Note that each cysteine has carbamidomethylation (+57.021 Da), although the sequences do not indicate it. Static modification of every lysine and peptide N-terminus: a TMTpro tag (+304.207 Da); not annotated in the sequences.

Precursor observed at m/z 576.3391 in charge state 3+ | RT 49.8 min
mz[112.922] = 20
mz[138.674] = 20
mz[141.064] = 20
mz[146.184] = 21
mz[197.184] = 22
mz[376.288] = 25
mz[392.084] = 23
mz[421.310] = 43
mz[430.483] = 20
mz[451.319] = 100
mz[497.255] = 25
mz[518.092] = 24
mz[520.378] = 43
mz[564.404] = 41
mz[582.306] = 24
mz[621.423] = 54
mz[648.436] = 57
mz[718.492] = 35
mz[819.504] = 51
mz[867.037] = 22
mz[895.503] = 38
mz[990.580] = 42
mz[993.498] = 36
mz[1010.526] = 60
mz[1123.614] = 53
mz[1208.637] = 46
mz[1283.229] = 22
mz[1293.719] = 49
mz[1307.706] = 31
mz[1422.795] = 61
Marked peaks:
* 451.319 = y1
* 564.404 = y2
* 621.423 = y3
* 718.492 = z4
* 1208.637 = z8
* 1307.706 = z9
* 993.498 = b6
* 421.310 = c1
* 520.378 = c2
* 648.436 = c3
* 895.503 = c5
* 1010.526 = c6
* 1123.614 = c7
* 1293.719 = c9
* 376.288 = a1
Top candidate: VVQCSDLGLK [near certain, 99%]
Chemical formula: C63[13C]14H133N15[15N]4O22S
Bond coverage: 8 of 9
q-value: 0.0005
Precursor neutral mass: 1725.995 Da

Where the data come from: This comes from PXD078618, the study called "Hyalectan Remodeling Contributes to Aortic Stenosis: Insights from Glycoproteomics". Sample source (organism): Homo sapiens. Conditions of this sample: material: aortic valve leaflet; extract: guanidine HCl extract, glycopeptide enriched (HILIC-Z); multiplexed groups: control valve, noncalcified and calcified regions of diseased valve, pooled reference. The peptides come from proteins digested with trypsin. Which instrument and fragmentation? Orbitrap Ascend and EThcD.